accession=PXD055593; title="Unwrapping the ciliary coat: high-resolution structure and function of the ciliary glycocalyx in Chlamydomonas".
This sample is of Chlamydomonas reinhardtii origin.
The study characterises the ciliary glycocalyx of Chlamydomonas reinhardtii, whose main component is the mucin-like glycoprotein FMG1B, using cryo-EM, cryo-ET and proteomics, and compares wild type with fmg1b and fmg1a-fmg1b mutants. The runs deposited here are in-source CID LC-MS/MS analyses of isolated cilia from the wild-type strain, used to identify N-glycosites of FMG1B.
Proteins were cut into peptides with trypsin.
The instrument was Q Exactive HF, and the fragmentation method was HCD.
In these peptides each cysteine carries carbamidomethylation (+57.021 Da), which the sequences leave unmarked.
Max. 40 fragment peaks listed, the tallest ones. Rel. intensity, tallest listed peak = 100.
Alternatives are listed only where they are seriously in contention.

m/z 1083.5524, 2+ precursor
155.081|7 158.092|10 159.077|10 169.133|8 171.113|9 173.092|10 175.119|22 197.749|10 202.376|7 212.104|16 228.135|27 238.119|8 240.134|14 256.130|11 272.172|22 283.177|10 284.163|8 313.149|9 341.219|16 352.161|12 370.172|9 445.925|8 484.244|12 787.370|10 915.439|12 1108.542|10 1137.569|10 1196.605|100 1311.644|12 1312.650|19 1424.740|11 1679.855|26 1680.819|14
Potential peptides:
1. VGTAGTPTGIDPALQFYQSSR (high)
PTMs: none
Monoisotopic mass: 2165.0753 Da
Matched intensity: 60%
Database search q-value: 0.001
Protein match: Uncharacterized protein (CHLRE_17g732150v5, A8JFD9)
Organism: Chlamydomonas reinhardtii
Measured neutral mass: 2165.090 Da
Peak identities:
155.081|7[?] 158.092|10[y1-NH3] 159.077|10[int. GT] 169.133|8[?] 171.113|9[int. GI] 173.092|10[int. TA] 175.119|22[y1] 197.749|10[?] 202.376|7[?] 212.104|16[?] 228.135|27[?] 238.119|8[int. GTP-H2O] 240.134|14[b3-H2O] 256.130|11[int. GTP] 272.172|22[?] 283.177|10[?] 284.163|8[?] 313.149|9[?] 341.219|16[?] 352.161|12[?] 370.172|9[?] 445.925|8[?] 484.244|12[int. PTGID] 787.370|10[y6] 915.439|12[y7] 1108.542|10[?] 1137.569|10[?] 1196.605|100[y10] 1311.644|12[y11] 1312.650|19[y11 iso1] 1424.740|11[y12] 1679.855|26[y15] 1680.819|14[?]